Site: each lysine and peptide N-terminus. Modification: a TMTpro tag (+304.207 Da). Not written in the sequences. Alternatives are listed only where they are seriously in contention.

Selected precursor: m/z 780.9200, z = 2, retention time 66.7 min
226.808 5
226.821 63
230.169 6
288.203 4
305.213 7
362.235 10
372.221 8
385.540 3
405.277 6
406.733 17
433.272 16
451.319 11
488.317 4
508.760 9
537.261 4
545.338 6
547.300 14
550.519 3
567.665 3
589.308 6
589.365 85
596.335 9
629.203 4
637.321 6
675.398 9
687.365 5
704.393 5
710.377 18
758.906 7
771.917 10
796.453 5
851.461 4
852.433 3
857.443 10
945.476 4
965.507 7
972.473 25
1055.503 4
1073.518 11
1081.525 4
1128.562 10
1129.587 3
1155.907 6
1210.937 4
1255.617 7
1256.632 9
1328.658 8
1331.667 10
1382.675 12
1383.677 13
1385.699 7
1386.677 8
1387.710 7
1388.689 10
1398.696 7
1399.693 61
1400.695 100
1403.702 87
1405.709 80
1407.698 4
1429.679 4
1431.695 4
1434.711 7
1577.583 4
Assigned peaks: 288.203 y2 | 488.317 y4 | 589.365 y5 | 704.393 y6 | 851.461 y7 | 965.507 y8 | 1128.562 y9 | 362.235 b1 | 433.272 b2 | 596.335 b3 | 710.377 b4 | 857.443 b5 | 972.473 b6 | 1073.518 b7 | 372.221 y3-NH3 | 687.365 y6-NH3 | 1055.503 b7-H2O | 1255.617 b9-H2O | 405.277 a2 | 771.917 precursor-H2O(2+) | 305.213 cleaved tag
Putative IDs:
- GAYNFDTVTLR (99%)
Formula: C64[13C]7H110N16[15N]2O21
Precursor mass error: -0.9 ppm
Intensity explained: 29%
Backbone bonds with an ion: 8 of 10
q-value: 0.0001
Species: Bdellovibrio bacteriovorus
Observed mass: 1559.825 Da

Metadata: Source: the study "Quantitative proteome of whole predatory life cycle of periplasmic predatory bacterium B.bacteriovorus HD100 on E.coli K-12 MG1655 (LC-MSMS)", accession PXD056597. Sample from Bdellovibrio bacteriovorus HD100. enzyme=trypsin. The mass spectrometer used for acquisition was Orbitrap Fusion Lumos.